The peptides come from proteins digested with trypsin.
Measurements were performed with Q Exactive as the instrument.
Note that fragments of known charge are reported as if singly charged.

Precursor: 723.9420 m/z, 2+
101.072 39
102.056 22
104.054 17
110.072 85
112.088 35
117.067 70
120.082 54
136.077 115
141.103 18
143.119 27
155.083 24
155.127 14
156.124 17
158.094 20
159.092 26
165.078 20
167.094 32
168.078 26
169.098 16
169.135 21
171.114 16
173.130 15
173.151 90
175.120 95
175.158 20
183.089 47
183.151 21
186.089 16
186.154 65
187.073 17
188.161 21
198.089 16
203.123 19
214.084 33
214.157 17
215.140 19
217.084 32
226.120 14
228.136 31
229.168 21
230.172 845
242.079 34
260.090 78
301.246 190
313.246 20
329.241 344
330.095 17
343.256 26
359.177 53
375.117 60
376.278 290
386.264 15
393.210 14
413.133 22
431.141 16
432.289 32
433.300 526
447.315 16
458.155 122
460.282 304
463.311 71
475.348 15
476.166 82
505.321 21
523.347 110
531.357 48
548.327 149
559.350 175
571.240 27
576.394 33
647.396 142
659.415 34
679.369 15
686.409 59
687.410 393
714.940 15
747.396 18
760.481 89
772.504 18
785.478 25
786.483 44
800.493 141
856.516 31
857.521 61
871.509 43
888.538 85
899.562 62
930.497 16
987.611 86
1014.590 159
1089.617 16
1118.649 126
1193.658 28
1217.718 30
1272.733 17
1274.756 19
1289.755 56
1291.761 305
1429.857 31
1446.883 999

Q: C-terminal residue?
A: It is lysine (K).

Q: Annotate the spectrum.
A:
* 1446.883 = parent
* 230.172 = intact tag
* 433.300 = y2
* 687.410 = b4
* 329.241 = b1
* 460.282 = b2
* 376.278 = y1
* 301.246 = a1
* 559.350 = b3
* 1014.590 = b7
* 548.327 = y3
* 647.396 = y4
* 800.493 = b5
* 1118.649 = y8
* 760.481 = y5
* 987.611 = y7
* 888.538 = y6
* 899.562 = b6
* 359.177 = internal MVQ
* 531.357 = a3
* 871.509 = y6-NH3
* 101.072 = imm Q
* 659.415 = a4
* 432.289 = a2
* 228.136 = internal VQ
* 772.504 = a5
* 104.054 = imm M
* 714.940 = parent-H2O(2+)

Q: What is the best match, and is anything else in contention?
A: (+229.16)-VMVQIVDGK(+229.16) 0.99

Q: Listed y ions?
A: y1, y2, y3, y4, y5, y6, y7 and y8.